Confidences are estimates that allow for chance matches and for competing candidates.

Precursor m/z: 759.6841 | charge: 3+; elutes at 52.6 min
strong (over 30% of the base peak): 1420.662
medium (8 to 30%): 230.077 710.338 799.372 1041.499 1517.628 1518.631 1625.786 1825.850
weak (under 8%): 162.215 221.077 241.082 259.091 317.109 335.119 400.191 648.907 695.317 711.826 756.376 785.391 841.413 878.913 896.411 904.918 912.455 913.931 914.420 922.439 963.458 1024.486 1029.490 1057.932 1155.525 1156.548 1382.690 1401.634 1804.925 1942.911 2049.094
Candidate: KQQGGNADLENKVENMSVNDS (prob. 99%)
Modifications: none
Chemical formula: C90H149N29O38S
Calculated monoisotopic mass: 2276.0339 Da
Explained intensity: 34%
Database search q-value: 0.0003
Labelled peaks: y2 = 221.077, y3 = 335.119, b8 = 799.372, b8^2+ = 400.191, b9 = 912.455, b10 = 1041.499, b11 = 1155.525, b13 = 1382.690, b14^2+ = 756.376, b15 = 1625.786, b16^2+ = 878.913, b17^2+ = 922.439, b18 = 1942.911, y3-H2O = 317.109, b10-NH3 = 1024.486, b17-H2O = 1825.850, b17-NH3^2+ = 913.931, b18-NH3^2+ = 963.458

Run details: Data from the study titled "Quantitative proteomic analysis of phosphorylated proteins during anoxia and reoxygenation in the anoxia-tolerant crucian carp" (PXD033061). The sample is from Carassius carassius. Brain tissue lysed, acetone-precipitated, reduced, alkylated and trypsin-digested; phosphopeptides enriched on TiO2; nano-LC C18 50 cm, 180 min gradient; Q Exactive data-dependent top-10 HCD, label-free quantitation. Sample conditions: material: brain; extract: phosphopeptides (TiO2 enrichment). Protease: trypsin. Note that the instrument was Q Exactive.